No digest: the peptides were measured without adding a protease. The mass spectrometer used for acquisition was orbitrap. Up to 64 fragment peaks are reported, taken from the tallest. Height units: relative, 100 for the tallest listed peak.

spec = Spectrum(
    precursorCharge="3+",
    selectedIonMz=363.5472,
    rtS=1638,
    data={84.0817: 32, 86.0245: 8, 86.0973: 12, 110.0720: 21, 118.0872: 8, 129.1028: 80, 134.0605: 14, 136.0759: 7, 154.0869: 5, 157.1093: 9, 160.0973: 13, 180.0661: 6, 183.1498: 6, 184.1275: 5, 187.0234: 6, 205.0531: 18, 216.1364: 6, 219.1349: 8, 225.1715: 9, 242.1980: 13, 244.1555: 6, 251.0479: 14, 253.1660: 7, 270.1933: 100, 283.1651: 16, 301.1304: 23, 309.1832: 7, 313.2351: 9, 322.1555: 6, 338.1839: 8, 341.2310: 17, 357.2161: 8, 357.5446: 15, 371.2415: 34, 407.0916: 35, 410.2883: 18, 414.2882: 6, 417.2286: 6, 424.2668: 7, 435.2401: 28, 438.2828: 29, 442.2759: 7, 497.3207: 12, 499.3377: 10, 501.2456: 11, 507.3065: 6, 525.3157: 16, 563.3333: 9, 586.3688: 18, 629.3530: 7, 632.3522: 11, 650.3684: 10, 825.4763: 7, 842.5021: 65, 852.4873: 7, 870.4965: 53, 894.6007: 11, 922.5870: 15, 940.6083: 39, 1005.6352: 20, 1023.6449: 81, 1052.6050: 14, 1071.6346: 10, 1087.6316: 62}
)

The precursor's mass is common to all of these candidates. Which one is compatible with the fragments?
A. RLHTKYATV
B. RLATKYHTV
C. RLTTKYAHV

RLATKYHTV, listed as B. Tally of matched b and y ions: 4 for A, 6 for B and 3 for C.

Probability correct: 0.99
Fragment annotation:
Imm-K-NH3	84.08
Imm-L/I	86.10
Imm-H	110.07
y1+	118.09
Imm-Y	136.08
y2+	219.13
a2+	242.20
b2-NH3+	253.17
b2+	270.19
a3+	313.24
y3-H2O+	338.18
b3+	341.23
parent-H2O+++	357.54
b4-H2O+	424.27
b4+	442.28
y4-H2O+	501.25
a7+	842.50
b7-H2O+	852.49
b7+	870.50